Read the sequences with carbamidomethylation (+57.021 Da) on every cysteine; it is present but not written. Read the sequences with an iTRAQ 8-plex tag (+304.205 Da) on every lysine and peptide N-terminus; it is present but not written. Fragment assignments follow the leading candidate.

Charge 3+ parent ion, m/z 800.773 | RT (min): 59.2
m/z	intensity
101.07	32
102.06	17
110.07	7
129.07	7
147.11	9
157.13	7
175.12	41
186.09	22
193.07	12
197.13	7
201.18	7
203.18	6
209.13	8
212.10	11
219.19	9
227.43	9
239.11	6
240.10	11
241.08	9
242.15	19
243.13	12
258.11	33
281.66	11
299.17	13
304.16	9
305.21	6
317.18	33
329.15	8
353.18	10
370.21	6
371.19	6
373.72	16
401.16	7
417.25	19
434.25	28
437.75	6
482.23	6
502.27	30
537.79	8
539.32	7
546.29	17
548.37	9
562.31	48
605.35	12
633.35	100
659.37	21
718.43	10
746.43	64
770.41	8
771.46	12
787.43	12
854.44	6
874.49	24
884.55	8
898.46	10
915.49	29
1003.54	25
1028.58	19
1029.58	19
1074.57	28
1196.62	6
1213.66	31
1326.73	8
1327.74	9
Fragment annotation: {"175.12": "y1", "304.16": "y2", "417.25": "y3", "209.13": "y3++", "546.29": "y4", "659.37": "y5", "787.43": "y6", "915.49": "y7", "1028.58": "y8", "1213.66": "y10", "1326.73": "y11", "434.25": "b1", "562.31": "b2", "633.35": "b3", "746.43": "b4", "874.49": "b5", "1003.54": "b6", "1074.57": "b7", "770.41": "y6-NH3", "898.46": "y7-NH3", "1196.62": "y10-NH3", "605.35": "a3", "186.09": "internal GQ", "240.10": "internal QE-H2O", "242.15": "internal LQ", "243.13": "internal LE", "258.11": "internal QE", "299.17": "internal LGQ", "329.15": "internal QEA", "353.18": "internal LQE-H2O", "370.21": "internal QLQ", "371.19": "internal LQE", "101.07": "Q immonium", "102.06": "E immonium", "1029.58": "y8 M+1", "1327.74": "y11 M+1"}
Top candidate: EQALQEALGQLQQLELER (very high)
Bonds covered: 16 of 17
Residues whose order the peaks leave open: G9-Q10

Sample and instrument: Sample: Capra hircus. Enzyme used for proteolysis: trypsin. Acquired on Q Exactive HF.